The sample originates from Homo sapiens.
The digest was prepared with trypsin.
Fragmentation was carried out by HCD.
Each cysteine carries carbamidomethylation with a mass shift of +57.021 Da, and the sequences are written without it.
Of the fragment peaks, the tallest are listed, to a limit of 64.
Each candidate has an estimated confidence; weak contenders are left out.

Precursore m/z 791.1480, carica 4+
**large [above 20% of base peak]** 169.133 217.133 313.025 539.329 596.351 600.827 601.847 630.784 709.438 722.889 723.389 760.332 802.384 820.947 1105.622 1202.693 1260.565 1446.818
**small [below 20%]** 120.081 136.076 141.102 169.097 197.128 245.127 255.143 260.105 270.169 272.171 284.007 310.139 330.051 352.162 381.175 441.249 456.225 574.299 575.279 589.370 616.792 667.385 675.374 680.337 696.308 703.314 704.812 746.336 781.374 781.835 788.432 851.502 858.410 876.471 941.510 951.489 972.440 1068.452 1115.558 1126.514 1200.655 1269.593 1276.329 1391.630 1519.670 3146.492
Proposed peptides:
#1 PAYSFHVSADGQMQPVPFPPDALIGPGIPR [90%]
Theoretical neutral mass: 3160.5804 Da; Precursor mass error: -5.5 ppm; Explained intensity: 65%; Cleavages seen: 14 of 29; Species: Homo sapiens; Neutral mass: 3160.563 Da
Matched peaks:
mz,ion
272.171,y2
539.329,y5
270.169,y5++
596.351,y6
709.438,y7
1105.622,y11
1202.693,y12
601.847,y12++
675.374,y13++
1446.818,y14
169.097,b2
703.314,b6
352.162,b6++
802.384,b7
1260.565,b12
630.784,b12++
1391.630,b13
696.308,b13++
1519.670,b14
760.332,b14++
858.410,b16++
255.143,y2-NH3
1126.514,b21-NH3++
141.102,a2
169.133,internal PV-CO
197.128,internal PV
217.133,internal PF-CO
245.127,internal PF
260.105,internal QM
310.139,internal PPD
381.175,internal PPDA
441.249,internal PVPF
456.225,internal MQPV
120.081,Imm-F
136.076,Imm-Y